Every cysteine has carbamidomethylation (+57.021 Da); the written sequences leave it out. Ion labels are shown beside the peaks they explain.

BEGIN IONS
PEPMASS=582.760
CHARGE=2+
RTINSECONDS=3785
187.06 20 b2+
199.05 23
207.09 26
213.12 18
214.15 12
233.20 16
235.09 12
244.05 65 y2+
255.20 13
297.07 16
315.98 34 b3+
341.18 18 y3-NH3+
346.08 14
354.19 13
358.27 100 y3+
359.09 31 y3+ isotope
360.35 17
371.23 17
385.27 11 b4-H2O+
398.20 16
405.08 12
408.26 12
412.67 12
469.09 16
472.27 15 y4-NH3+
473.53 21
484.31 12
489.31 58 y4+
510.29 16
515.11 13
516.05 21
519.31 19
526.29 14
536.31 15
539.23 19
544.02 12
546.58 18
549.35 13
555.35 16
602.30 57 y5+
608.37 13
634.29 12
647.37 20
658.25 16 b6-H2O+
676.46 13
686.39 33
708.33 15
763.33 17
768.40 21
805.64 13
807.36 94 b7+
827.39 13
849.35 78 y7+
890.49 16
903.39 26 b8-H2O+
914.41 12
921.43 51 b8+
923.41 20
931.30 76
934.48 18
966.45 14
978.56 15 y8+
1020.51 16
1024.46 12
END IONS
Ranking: {"DAESCIMNPK": "99%"}
Modifications: only the fixed ones; Matched intensity: 45%; Stretches of unproven order: D1-A2, S4-C5, P9-K10

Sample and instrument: Derived from Leishmania donovani. Deep proteome profiling of Leishmania donovani HU3 promastigotes used for proteogenomic re-annotation of the genome, including new protein-coding genes, N-terminal extensions and post-translational modifications. A single cultured sample was digested by different procedures (S-Trap or in-gel, trypsin or chymotrypsin) and analysed by LC-MS/MS; there are no experimental groups. Sample details: strain: HU3; material: promastigote cells; time: mid-logarithmic growth phase; medium: RPMI with 10% fetal bovine serum and hemin. The proteins were cleaved with trypsin. Instrument for these spectra: LTQ Orbitrap Velos. Fragment masses are of low resolution, good to about 0.5 m/z.